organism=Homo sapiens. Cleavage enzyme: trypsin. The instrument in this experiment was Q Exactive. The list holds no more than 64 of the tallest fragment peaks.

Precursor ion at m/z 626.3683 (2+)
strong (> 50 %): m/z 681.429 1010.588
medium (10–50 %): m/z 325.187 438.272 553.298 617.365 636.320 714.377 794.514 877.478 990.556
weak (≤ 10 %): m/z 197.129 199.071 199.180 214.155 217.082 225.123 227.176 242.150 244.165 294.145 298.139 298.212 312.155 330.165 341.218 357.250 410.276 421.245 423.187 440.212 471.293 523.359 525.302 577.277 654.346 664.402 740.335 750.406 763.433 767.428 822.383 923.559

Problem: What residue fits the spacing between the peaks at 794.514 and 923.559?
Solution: The gap amounts to 129.045; the matching residue is glutamate (E) at residue mass 129.043.

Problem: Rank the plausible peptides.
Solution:
* QLSEIPLNLPK (0.99)

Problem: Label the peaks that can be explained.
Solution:
y6: 681.429
y9: 1010.588
b8-H2O: 877.478
y7: 794.514
int(IPLN): 438.272
b9-H2O: 990.556
int(PLN): 325.187
b5-H2O: 553.298
prec-H2O²⁺: 617.365
b4-H2O: 440.212
y2: 244.165
y8: 923.559
a2: 214.155
y6-NH3: 664.402
b7-H2O: 763.433
int(SE): 217.082
y4: 471.293
b3-NH3: 312.155
int(SE-H2O): 199.071
y3: 357.250
b2: 242.150
int(LSE): 330.165
y6²⁺: 341.218
b2-NH3: 225.123

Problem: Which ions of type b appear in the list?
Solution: b2.

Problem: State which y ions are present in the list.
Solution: y2, y3, y4, y6, y7, y8 and y9.